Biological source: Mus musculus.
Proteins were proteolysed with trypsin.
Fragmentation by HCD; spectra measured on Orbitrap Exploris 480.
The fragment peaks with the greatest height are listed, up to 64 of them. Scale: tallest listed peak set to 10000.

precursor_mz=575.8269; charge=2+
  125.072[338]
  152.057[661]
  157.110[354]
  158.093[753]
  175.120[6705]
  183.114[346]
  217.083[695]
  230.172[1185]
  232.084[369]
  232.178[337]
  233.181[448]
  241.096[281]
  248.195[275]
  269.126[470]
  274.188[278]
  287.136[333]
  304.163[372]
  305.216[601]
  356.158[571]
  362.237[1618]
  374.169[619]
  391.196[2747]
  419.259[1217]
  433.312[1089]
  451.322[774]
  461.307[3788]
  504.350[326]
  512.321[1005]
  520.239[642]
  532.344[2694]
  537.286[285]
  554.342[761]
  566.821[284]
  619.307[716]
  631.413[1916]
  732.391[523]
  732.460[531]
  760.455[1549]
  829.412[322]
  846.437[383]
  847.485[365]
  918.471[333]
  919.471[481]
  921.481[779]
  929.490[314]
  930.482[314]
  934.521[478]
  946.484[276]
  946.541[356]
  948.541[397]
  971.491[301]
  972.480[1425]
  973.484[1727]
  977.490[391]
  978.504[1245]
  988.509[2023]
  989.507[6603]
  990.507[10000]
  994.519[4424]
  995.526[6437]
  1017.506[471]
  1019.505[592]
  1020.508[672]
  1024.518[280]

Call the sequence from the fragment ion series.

The precursor ion (m/z 575.8269, charge 2+) has a neutral mass of 1149.639 Da.

y ions: C-terminus first, starting mass water plus a proton (19.018):
y1 175.120: +156.102 = R
y2 304.163: +129.043 = E
y3 391.196: +87.033 = S
y4 520.239: +129.043 = E
y5 619.307: +99.068 = V
y6 732.391: +113.084 = L/I
Delta mass, final y ion to intact peptide (MH+): 418.26 = N with the terminal +304.21

b-ion series, N-terminus onward, starting at 1.007 (a proton):
b1 419.259: +418.252 = N with the terminal +304.21
b2 532.344: +113.085 = L/I
b3 631.413: +99.069 = V
b4 760.455: +129.042 = E
b5 847.485: +87.030 = S
Gap from the last b ion to MH+ - H2O: 285.15 = a mass that would fit E + R, or V + W

The matched peptide is [TMTpro]-NLVESER, calculated mass 1149.631 Da. Caveat: nothing in these steps tells L from I.

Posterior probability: 0.99
Matched peaks:
ion	m/z
y1	175.12
y2	304.16
y3	391.20
y4	520.24
y5	619.31
y6	732.39
b1	419.26
b2	532.34
b3	631.41
b4	760.46
b5	847.49
y1-H2O	157.11
y1-NH3	158.09
y2-NH3	287.14
y3-NH3	374.17
a2	504.35
a4	732.46
precursor-H2O++	566.82
whole tag	305.22